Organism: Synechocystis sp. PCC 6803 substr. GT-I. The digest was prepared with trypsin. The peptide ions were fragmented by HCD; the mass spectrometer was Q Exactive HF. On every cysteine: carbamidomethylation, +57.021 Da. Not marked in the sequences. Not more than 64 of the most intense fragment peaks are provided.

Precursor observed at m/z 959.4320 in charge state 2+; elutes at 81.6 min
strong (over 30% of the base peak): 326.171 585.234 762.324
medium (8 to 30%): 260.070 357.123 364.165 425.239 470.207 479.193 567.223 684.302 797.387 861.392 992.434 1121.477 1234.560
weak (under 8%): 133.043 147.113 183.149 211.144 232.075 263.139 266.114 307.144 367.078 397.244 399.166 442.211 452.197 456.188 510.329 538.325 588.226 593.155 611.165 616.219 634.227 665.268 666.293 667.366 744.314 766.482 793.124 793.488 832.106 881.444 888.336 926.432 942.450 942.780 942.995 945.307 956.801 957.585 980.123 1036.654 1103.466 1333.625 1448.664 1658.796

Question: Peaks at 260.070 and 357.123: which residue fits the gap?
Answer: Between the peaks lies a gap of 97.053, matching proline (P), for which the residue mass is 97.053.

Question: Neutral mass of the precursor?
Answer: 1916.849 Da, from (m/z − 1.00728) × 2.

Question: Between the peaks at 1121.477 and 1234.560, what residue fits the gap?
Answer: A difference of 113.083 is observed; it matches leucine or isoleucine (L/I), residue mass 113.084.

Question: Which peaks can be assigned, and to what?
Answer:
133.043: imm C(cam)
147.113: y1
183.149: internal PL-CO
211.144: internal PL
232.075: a2
260.070: b2
307.144: y2
326.171: internal PLD
357.123: b3
364.165: y3
399.166: internal PWD
425.239: internal PLDV
442.211: a4
452.197: b4-H2O
456.188: internal PWDG
470.207: b4
479.193: y4
538.325: internal PLDVL
567.223: b5-H2O
585.234: b5
616.219: internal PWDGC
665.268: y5
666.293: b6-H2O
667.366: internal PLDVLE
684.302: b6
744.314: y6-H2O
762.324: y6
797.387: b7
861.392: y7
926.432: b8
992.434: y8
1103.466: y9-H2O
1121.477: y9
1234.560: y10
1333.625: y11
1448.664: y12
1658.796: y14

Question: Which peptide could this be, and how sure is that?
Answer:
* (fo)-ACPLDVLEMVPWDGCK (confidence 90%)